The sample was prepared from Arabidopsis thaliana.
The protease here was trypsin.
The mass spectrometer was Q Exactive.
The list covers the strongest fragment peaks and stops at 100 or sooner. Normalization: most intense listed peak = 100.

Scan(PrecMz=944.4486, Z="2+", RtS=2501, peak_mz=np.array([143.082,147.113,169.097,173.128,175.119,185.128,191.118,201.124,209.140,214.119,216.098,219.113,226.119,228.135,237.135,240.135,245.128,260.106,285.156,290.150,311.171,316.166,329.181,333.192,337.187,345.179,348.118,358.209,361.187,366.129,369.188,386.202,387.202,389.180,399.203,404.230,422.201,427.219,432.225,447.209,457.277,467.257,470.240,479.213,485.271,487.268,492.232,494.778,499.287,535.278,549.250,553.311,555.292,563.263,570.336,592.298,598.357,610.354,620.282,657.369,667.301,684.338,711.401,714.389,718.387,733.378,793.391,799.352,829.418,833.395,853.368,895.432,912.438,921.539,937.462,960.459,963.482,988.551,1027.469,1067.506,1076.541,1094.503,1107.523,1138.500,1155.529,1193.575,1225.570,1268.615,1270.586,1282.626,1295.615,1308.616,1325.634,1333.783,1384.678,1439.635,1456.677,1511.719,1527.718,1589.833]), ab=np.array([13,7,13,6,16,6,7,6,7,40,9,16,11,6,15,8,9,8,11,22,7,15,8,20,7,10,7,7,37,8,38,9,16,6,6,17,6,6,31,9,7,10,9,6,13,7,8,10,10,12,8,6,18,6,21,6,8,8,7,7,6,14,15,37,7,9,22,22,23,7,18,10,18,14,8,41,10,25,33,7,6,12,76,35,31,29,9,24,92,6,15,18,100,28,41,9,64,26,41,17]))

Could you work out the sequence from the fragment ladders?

Given a precursor m/z of 944.4486 and a charge of 2+, the neutral mass equals 1886.883 Da.

Series: y; read from: C-terminus; start: water plus a proton (19.018):
y 369.188: +350.170 = a gap that this step does not resolve
y 555.292: +186.104 = a gap that may be S + V (this step gives no order)
y 684.338: +129.046 = E
y 799.352: +115.014 = D
y 912.438: +113.086 = L/I
y 1027.469: +115.031 = D
y 1155.529: +128.060 = Q
y 1268.615: +113.086 = L/I
y 1325.634: +57.019 = G
y 1456.677: +131.043 = M
y 1527.718: +71.041 = A
Between the last y ion and the whole peptide (MH+): 360.17 = a gap that this step does not resolve

b ions, from the N-terminus, starting at a proton (1.007):
b2 143.082: +142.075 = tentatively A + A
b3 214.119: +71.037 = A
b4 361.187: +147.068 = F
b5 432.225: +71.038 = A
b6 563.263: +131.038 = M
b7 620.282: +57.019 = G
b8 733.378: +113.096 = L/I

Partial sequence: [142.075]AFAMGLQDLDE[186.104][350.170]. L stands for leucine or isoleucine, which have the same mass.

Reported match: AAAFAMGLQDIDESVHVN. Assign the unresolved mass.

AA accounts for the 142.075 gap (calc. 142.074).
SV accounts for the 186.104 gap (calc. 186.100).
HVN accounts for the 350.170 gap (calc. 350.170).
Peptide mass: 1886.883 Da (calculated).

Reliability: 0.99
Labelled peaks: 143.082 is b_2 | 214.119 is b_3 | 260.106 is internal AMG | 290.150 is internal AAF | 333.192 is a_4 | 361.187 is b_4 | 369.188 is y_3 | 404.230 is a_5 | 432.225 is b_5 | 555.292 is y_5 | 563.263 is b_6 | 620.282 is b_7 | 667.301 is y_6-NH3 | 684.338 is y_6 | 733.378 is b_8 | 799.352 is y_7 | 912.438 is y_8 | 1027.469 is y_9 | 1138.500 is y_10-NH3 | 1155.529 is y_10 | 1268.615 is y_11 | 1308.616 is y_12-NH3 | 1325.634 is y_12 | 1439.635 is y_13-NH3 | 1456.677 is y_13 | 1527.718 is y_14